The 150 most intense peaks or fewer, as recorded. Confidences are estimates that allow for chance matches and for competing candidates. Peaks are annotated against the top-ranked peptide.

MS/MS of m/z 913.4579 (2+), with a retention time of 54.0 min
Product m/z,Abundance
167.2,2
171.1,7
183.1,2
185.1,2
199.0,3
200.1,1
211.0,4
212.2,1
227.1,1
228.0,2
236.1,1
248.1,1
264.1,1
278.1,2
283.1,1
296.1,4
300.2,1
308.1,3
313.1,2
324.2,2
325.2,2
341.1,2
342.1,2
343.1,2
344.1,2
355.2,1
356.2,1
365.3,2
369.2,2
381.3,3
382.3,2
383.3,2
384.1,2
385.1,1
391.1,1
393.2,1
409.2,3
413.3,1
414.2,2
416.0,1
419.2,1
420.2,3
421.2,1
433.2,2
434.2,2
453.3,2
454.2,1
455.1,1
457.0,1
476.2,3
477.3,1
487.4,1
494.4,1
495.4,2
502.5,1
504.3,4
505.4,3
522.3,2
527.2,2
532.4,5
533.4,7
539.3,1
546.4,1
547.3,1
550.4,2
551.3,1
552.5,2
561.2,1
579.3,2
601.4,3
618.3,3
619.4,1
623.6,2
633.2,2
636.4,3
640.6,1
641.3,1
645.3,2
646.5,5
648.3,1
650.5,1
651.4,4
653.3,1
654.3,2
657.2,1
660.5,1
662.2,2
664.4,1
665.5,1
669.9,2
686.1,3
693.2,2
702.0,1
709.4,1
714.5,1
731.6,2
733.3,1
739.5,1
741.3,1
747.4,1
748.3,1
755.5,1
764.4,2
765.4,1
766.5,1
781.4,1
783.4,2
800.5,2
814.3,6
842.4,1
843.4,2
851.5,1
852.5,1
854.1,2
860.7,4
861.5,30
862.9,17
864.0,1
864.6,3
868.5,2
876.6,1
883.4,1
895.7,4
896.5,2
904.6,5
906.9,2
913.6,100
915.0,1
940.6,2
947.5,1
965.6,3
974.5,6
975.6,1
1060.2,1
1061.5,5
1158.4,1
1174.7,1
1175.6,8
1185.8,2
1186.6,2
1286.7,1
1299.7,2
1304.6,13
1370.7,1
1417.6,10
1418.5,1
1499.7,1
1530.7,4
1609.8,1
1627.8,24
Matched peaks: 861.5 -> y6, 1627.8 -> y13, 862.9 -> y14^2+, 1304.6 -> y10, 1417.6 -> y11, 1175.6 -> y9, 171.1 -> a2, 814.3 -> y13^2+, 974.5 -> y7, 1061.5 -> y8, 904.6 -> precursor-H2O^2+, 651.4 -> b6, 1530.7 -> y12, 296.1 -> b3, 504.3 -> b5-H2O, 636.4 -> y4, 199.0 -> b2, 409.2 -> b4, 381.3 -> a4, 476.2 -> y3, 618.3 -> y4-H2O, 965.6 -> b9, 764.4 -> y5, 843.4 -> y6-H2O, 313.1 -> y2, 522.3 -> b5, 278.1 -> b3-H2O, 185.1 -> y1, 947.5 -> b9-H2O, 494.4 -> a5, 1418.5 -> y11 M+1, 852.5 -> b8, 1609.8 -> y13-H2O, 975.6 -> y7 M+1, 619.4 -> y4-H2O M+1, 477.3 -> y3 M+1, 1286.7 -> y10-H2O
Matches:
- TPPLLENSLPQC(+57.02)YQR(+10.01) [near certain, 99%]
Calculated mass: 1824.9068 Da
Error: -3.0 ppm
Matched intensity: 39%
Measured neutral mass: 1824.901 Da
Residues whose order the peaks leave open: none

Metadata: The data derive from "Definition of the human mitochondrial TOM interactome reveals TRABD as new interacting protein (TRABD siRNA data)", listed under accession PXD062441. The sample derives from Homo sapiens. Sample details: strain: HEK293 Flp-In T-REx; material: whole cell lysate; medium: SILAC DMEM high glucose with 10% dialyzed FBS; time: 72 h after siRNA transfection; silac mix: TRABD siRNA versus non-targeting siRNA. Digestion: trypsin. Spectra from Orbitrap Ascend, fragmentation method HCD. Fragment m/z values are accurate only to about 0.5.